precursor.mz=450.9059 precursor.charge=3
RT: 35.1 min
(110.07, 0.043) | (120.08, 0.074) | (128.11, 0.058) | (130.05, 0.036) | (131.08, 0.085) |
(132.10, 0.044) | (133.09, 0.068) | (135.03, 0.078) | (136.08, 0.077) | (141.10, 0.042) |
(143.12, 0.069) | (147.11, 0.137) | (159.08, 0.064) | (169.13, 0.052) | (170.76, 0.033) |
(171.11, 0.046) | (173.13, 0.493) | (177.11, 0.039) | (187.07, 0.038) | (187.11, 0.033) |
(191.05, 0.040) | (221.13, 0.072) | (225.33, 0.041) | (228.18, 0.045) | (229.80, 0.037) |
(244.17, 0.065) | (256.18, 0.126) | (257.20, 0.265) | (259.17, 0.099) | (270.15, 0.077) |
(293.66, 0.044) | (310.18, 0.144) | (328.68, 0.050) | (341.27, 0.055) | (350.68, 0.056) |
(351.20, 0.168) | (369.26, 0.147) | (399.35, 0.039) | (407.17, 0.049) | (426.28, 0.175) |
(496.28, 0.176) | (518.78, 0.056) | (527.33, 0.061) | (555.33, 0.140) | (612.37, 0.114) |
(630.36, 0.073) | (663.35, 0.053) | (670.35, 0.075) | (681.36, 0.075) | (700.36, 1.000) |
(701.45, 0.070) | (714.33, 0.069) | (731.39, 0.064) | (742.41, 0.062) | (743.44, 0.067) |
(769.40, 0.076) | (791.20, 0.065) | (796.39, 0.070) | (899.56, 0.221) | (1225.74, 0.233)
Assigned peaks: y1 +K (147.11) | y2 +Y (310.18) | y4 +SV (496.28) | y6 +GQ (681.36) | y7 +D (796.39) | b2 +RV (256.18) | b3 +I (369.26) | b4 +G (426.28) | b5 +E (555.33) | b6 +D (670.35) | y6-H2O (663.35) | b2-NH3++ (120.08) | a2 (228.18) | a3 (341.27) | a5 (527.33) | Imm-Y (136.08)
Leading candidate: RVIGEDGQSVYK (99%)
Modified residues: none
Theoretical neutral mass: 1349.6939 Da
Precursor error: +1.4 ppm
Matched intensity: 26%
Cleavages seen: 8 of 11
Protein: Serine/threonine-protein kinase TBK1 (TBK1, Q9UHD2)
Order not fixed by the main ion series: R1-V2, G7-Q8, S9-V10

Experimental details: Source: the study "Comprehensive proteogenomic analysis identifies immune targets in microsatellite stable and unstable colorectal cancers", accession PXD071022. The sample analysed here came from Homo sapiens. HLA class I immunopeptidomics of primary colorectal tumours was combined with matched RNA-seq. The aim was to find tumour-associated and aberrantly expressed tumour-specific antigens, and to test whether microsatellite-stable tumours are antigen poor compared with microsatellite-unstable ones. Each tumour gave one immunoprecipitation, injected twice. Sample details: material: primary tumor tissue (colon); clinical group: colorectal adenocarcinoma; extract: HLA class I peptides (W6/32 immunoprecipitation). No protease step here; the peptides were measured undigested. Instrument used: Orbitrap Ascend.